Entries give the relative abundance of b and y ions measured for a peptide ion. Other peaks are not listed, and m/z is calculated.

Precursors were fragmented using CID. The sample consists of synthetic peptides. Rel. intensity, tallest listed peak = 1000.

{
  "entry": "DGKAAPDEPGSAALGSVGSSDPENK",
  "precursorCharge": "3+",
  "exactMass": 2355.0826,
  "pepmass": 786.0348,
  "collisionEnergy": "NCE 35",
  "mz": [244.129,261.156,301.151,328.156,372.188,390.198,443.225,466.720,487.251,510.236,513.230,538.746,540.278,548.749,584.267,595.288,602.278,640.810,655.305,666.326,669.320,689.310,712.836,762.370,776.342,790.881,833.364,834.397,851.400,877.913,932.432,935.427,938.421,957.440,983.953,992.958,1019.464,1025.453,1028.477,1048.474,1076.485,1096.491,1105.496,1167.528,1189.570,1260.607,1280.612,1424.665],
  "intensity": [52,41,21,21,21,10,217,31,526,21,52,41,31,31,175,52,340,423,41,21,175,237,268,814,268,21,1000,660,41,495,134,876,21,93,10,31,134,21,41,134,371,21,289,93,72,21,72,21],
  "ann": ["y(4)^2","y(2)","b(3)","b(7)^2","b(4)","y(3)","b(5)","y(9)^2","y(4)","y(10)^2","b(11)^2","y(11)^2","b(6)","b(12)^2","b(13)^2","y(12)^2","y(5)","b(14)^2","b(7)","y(14)^2","b(15)^2","y(6)","b(16)^2","b(17)^2","y(7)","b(18)^2","y(8)","b(19)^2","y(18)^2","b(20)^2","y(9)","b(21)^2","b(10)","y(20)^2","b(22)^2","y(21)^2","y(10)","b(11)","y(22)^2","b(23)^2","y(11)","b(12)","b(24)^2","b(13)","y(12)","y(13)","b(14)","b(16)"]
}

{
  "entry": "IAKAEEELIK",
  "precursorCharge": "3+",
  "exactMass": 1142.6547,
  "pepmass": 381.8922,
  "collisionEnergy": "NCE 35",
  "mz": [147.113,157.115,185.128,260.197,321.676,373.281,442.740,480.274,502.324,515.793,631.366,831.446,884.472],
  "intensity": [20,20,20,10,10,50,10,210,20,1000,10,30,20],
  "ann": ["y(1)","b(3)^2","b(2)","y(2)","b(6)^2","y(3)","b(8)^2","y(8)^2","y(4)","y(9)^2","y(5)","y(7)","b(8)"]
}

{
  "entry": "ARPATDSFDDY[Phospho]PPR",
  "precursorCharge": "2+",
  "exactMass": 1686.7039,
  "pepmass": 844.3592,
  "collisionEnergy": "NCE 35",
  "mz": [325.198,369.224,396.235,497.283,612.254,646.745,660.251,699.342,708.777,727.281,730.790,757.303,808.841,961.437,989.376,1076.464,1191.435,1292.483,1319.494,1363.520,1460.573],
  "intensity": [20,70,40,10,980,20,30,20,20,210,50,20,40,220,30,1000,30,20,80,10,200],
  "ann": ["b(3)","y(3)","b(4)","b(5)","y(4)","y(10)^2","b(11)^2","b(7)","b(12)^2","y(5)","y(12)^2","b(13)^2","y(13)^2","b(9)","y(7)","b(10)","y(9)","y(10)","b(11)","y(11)","y(12)"]
}

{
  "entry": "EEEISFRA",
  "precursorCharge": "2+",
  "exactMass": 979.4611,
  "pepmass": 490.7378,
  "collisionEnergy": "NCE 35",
  "mz": [240.632,246.156,259.092,361.695,388.135,393.224,446.214,480.257,501.219,588.251,593.341,722.383],
  "intensity": [60,130,30,30,30,220,190,1000,10,10,110,60],
  "ann": ["y(4)^2","y(2)","b(2)","y(6)^2","b(3)","y(3)","b(7)^2","y(4)","b(4)","b(5)","y(5)","y(6)"]
}

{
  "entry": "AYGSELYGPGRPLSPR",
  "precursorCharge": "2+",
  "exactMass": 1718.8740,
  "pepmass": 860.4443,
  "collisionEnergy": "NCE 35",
  "mz": [272.172,292.129,359.204,379.161,440.262,468.772,472.288,508.204,550.304,569.341,576.278,606.846,621.288,671.367,714.883,724.862,725.442,743.394,773.388,782.463,784.351,824.926,841.373,879.516,936.537,938.425,1099.601,1151.548,1212.685,1248.601,1361.685,1448.717,1545.770],
  "intensity": [85,24,85,24,85,159,73,37,183,1000,73,610,73,98,98,24,61,342,12,24,85,110,49,85,146,24,98,683,24,12,134,219,73],
  "ann": ["y(2)","b(3)","y(3)","b(4)","y(8)^2","y(9)^2","y(4)","b(5)","y(10)^2","y(5)","b(11)^2","y(11)^2","b(6)","y(12)^2","y(13)^2","b(14)^2","y(6)","y(14)^2","b(15)^2","y(7)","b(7)","y(15)^2","b(8)","y(8)","y(9)","b(9)","y(10)","b(11)","y(11)","b(12)","b(13)","b(14)","b(15)"]
}

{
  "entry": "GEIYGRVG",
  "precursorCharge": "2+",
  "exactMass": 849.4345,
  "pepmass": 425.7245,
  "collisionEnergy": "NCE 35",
  "mz": [175.108,187.071,300.155,331.209,332.692,388.230,463.219,520.240,551.294,664.378,676.341],
  "intensity": [40,220,400,20,650,750,230,20,1000,400,80],
  "ann": ["y(2)","b(2)","b(3)","y(3)","y(6)^2","y(4)","b(4)","b(5)","y(5)","y(6)","b(6)"]
}

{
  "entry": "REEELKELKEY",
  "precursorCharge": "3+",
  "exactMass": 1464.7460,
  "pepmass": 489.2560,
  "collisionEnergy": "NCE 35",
  "mz": [182.081,286.151,311.124,341.176,393.211,405.224,415.194,439.219,457.733,461.766,514.275,526.287,544.236,552.303,578.322,590.808,642.843,657.320,681.345,785.415,809.440,914.458,1027.542],
  "intensity": [290,50,40,10,20,120,150,90,120,860,130,70,1000,140,460,40,270,470,340,80,60,30,50],
  "ann": ["y(1)","b(2)","y(2)","y(5)^2","b(6)^2","y(6)^2","b(3)","y(3)","b(7)^2","y(7)^2","b(8)^2","y(8)^2","b(4)","y(4)","b(9)^2","y(9)^2","b(10)^2","b(5)","y(5)","b(6)","y(6)","b(7)","b(8)"]
}

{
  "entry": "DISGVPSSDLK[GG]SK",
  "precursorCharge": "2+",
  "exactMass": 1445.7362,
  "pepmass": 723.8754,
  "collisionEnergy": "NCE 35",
  "mz": [229.118,316.150,373.172,472.240,476.283,488.259,566.304,589.367,609.820,666.362,878.458,975.511,1074.579,1131.600,1213.606],
  "intensity": [10,10,50,250,10,100,20,10,120,20,10,1000,10,20,20],
  "ann": ["b(2)","b(3)","b(4)","b(5)","y(3)","y(8)^2","y(10)^2","y(4)","y(11)^2","y(12)^2","y(7)","y(8)","y(9)","y(10)","b(11)"]
}

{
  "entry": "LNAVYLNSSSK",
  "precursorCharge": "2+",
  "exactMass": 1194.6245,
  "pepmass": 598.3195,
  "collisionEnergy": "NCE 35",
  "mz": [228.134,299.171,321.177,398.240,408.209,484.756,522.252,541.777,561.303,635.336,674.387,788.430,798.399,875.462,897.468,962.494,968.505,1082.548],
  "intensity": [180,280,30,210,60,10,140,10,110,250,70,30,1000,10,300,20,380,30],
  "ann": ["b(2)","b(3)","y(3)","b(4)","y(4)","y(9)^2","y(5)","y(10)^2","b(5)","y(6)","b(6)","b(7)","y(7)","b(8)","y(8)","b(9)","y(9)","y(10)"]
}